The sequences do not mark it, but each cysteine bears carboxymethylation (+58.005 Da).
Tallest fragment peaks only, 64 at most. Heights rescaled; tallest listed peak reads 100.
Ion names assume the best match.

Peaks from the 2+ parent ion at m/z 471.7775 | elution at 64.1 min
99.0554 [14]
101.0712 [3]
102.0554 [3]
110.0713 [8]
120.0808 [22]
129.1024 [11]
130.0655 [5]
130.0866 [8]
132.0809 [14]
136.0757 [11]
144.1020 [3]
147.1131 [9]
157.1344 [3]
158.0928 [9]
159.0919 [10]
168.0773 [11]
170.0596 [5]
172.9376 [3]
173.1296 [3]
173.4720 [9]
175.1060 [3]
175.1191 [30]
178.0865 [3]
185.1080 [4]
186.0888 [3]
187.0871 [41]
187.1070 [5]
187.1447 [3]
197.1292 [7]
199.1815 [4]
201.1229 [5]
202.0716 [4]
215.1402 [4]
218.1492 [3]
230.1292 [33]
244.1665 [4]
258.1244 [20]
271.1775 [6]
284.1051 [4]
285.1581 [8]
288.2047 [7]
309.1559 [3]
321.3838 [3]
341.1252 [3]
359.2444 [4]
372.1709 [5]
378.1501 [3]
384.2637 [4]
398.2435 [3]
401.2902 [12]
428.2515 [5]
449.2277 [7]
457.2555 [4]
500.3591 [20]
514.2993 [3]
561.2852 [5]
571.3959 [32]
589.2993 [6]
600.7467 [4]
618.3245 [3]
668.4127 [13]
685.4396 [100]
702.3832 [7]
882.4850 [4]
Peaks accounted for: 158.0928 (y1-NH3), 159.0919 (imm(W)), 175.1191 (y1), 186.0888 (NA internal), 230.1292 (a2), 258.1244 (b2), 271.1775 (y2-NH3), 285.1581 (NAV internal), 288.2047 (y2), 372.1709 (b3), 384.2637 (y3-NH3), 398.2435 (NAVL internal), 401.2902 (y3), 500.3591 (y4), 571.3959 (y5), 668.4127 (y6-NH3), 685.4396 (y6)
Sequence: AWNAVLLR
How sure: confident, 99%
Other possibilities: n/a
Mods: none
Molecular formula: C44H71N13O10
Precursor error: -4.5 ppm
Explained intensity: 51%
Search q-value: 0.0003
Protein: UDP-glucose 4-epimerase (GALE, A0A8D0R6C2)
Protein's organism: Sus scrofa

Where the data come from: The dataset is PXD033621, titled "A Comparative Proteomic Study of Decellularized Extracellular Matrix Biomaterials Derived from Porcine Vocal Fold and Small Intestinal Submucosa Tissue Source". Species sampled: Sus scrofa. The study compares the proteomes of decellularized extracellular matrix (dECM) biomaterials from two porcine tissue sources. Native vocal fold tissue, vocal fold dECM, and a commercial small intestinal submucosa dECM were each analysed in six runs. Conditions of this sample: material: vocal fold; treatment: decellularized. Protein cleavage by trypsin. Instrument of acquisition: Orbitrap Fusion.